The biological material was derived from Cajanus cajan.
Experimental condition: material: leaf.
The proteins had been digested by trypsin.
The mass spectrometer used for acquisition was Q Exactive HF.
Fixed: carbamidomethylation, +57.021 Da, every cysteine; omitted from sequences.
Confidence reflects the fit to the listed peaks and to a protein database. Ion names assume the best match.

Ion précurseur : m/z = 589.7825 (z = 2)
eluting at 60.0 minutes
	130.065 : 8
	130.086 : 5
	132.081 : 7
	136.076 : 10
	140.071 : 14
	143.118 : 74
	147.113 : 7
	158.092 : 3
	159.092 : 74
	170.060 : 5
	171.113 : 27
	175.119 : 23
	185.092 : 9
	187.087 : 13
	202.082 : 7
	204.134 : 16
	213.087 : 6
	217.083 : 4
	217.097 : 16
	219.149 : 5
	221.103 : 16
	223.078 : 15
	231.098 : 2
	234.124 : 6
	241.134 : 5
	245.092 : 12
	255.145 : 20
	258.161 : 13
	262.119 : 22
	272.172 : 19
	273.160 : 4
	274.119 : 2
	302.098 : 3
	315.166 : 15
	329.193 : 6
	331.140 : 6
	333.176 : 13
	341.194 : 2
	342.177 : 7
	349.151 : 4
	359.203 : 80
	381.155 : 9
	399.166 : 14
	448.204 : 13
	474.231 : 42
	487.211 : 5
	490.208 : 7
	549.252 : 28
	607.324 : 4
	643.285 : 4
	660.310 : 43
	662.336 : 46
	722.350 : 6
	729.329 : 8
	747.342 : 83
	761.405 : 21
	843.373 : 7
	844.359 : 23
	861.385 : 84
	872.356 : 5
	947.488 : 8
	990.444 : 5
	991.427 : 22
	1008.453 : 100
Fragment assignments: 143.118 [a2] | 158.092 [y1-NH3] | 159.092 [Imm-W] | 171.113 [b2] | 175.119 [y1] | 185.092 [internal SP] | 202.082 [internal NS] | 234.124 [internal FN-CO] | 255.145 [y2-NH3] | 262.119 [internal FN] | 272.172 [y2] | 274.119 [internal SW] | 331.140 [internal FNS-H2O] | 341.194 [y3-H2O] | 342.177 [y3-NH3] | 349.151 [internal FNS] | 359.203 [y3] | 474.231 [y4] | 643.285 [y5-NH3] | 660.310 [y5] | 729.329 [y6-H2O] | 747.342 [y6] | 843.373 [y7-H2O] | 844.359 [y7-NH3] | 861.385 [y7] | 990.444 [y8-H2O] | 991.427 [y8-NH3] | 1008.453 [y8]
ID: AVFNSWDSPR (almost certain, 99%)
PTMs: none
Chemical formula: C53H75N15O16
Monoisotopic mass: 1177.5516 Da
Backbone bonds with an ion: 8 of 9
Protein match: Pyruvate, phosphate dikinase (KK1_004445, A0A151STM8)
Residues: 284-293
Neutral mass: 1177.550 Da
Order not shown by the fragments: A1-V2